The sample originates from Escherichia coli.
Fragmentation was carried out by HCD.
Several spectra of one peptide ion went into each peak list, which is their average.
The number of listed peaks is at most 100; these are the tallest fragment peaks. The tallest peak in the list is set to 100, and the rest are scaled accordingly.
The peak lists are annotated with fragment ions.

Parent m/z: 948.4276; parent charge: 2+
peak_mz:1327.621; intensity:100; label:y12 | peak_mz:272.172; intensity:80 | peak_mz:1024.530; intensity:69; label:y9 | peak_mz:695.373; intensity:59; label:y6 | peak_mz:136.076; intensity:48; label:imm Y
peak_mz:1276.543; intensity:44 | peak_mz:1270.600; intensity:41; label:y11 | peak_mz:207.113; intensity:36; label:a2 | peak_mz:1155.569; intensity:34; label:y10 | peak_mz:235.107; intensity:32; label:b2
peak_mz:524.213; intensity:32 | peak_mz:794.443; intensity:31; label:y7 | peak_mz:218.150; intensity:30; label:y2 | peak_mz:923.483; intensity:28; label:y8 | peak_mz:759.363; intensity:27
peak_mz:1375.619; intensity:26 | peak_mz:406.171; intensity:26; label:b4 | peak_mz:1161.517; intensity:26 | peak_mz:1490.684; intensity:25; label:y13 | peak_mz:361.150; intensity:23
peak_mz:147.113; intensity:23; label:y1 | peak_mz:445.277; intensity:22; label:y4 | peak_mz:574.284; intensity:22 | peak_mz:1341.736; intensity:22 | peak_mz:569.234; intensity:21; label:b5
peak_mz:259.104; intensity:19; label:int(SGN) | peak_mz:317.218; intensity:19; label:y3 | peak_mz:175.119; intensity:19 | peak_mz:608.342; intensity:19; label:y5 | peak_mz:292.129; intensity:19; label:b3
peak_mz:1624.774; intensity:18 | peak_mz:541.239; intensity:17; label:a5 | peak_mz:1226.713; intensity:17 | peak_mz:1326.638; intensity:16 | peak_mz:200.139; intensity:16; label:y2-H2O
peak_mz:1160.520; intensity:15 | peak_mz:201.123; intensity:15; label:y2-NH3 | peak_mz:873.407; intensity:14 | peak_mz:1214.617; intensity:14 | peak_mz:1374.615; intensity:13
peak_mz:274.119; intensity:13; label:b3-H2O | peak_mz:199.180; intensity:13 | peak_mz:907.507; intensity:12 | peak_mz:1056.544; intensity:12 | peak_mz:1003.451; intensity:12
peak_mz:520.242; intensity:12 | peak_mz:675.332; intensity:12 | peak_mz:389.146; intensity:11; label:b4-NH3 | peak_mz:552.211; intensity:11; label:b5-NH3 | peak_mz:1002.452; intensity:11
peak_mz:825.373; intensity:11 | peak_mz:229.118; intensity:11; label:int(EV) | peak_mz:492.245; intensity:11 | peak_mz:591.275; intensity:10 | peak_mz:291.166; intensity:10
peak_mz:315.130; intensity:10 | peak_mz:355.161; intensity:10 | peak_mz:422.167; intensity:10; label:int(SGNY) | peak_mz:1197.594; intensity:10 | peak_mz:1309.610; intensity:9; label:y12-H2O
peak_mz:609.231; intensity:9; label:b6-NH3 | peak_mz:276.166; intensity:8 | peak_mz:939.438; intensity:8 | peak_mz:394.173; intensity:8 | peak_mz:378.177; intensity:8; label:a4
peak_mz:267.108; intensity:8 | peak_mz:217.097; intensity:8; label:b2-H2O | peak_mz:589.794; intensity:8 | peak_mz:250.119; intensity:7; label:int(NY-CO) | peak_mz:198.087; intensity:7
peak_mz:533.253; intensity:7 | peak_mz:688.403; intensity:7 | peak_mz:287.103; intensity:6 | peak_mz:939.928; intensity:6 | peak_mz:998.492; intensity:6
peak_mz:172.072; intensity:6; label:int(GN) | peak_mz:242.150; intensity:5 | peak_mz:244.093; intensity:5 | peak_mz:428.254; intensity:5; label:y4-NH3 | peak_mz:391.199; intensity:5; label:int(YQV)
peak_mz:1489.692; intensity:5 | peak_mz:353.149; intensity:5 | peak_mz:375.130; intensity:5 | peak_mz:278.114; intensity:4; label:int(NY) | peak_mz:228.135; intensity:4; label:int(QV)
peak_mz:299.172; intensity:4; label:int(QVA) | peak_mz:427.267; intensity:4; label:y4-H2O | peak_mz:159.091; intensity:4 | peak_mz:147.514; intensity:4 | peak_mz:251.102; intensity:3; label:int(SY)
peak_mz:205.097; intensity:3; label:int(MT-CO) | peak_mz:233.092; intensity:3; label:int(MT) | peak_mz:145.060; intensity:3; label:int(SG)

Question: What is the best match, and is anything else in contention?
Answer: FSGNYGN[+0.9840]MTEVSYQVAK (confidence 0.99)

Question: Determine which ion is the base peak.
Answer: That peak, m/z 1327.621, is y12: the last 12 residues (GNMTEVSYQVAK), charge 1+.

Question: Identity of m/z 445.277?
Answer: The identity of the m/z 445.277 peak is y4: the last 4 residues (QVAK), charge 1+.

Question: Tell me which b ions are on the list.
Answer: b2, b3, b4 and b5.

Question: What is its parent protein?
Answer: Protein YdgH (ydgH, P76177), residues 267 to 283.